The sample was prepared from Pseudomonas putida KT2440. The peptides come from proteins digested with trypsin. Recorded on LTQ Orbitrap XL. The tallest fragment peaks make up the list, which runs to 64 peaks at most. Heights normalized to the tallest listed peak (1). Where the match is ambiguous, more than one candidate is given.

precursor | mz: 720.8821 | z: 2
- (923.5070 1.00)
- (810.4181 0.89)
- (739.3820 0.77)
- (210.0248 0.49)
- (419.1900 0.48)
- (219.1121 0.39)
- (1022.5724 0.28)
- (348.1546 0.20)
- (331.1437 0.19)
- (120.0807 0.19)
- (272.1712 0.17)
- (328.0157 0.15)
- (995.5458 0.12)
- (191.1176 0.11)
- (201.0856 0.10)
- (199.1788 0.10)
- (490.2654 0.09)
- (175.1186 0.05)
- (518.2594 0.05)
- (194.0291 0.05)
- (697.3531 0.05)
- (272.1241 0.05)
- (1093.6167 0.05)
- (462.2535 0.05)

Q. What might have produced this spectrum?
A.
1) FAEAVLAGGHEIAR	99%

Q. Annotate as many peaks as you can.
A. 175.1186 y1; 739.3820 y7; 810.4181 y8; 923.5070 y9; 462.2535 y9^2; 1022.5724 y10; 1093.6167 y11; 219.1121 b2; 348.1546 b3; 419.1900 b4; 518.2594 b5; 191.1176 a2; 490.2654 a5; 201.0856 internal AE; 272.1241 internal AEA; 120.0807 imm(F)

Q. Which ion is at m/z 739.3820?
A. m/z 739.3820 is identified as y7, representing the last 7 residues (GGHEIAR), charge 1+.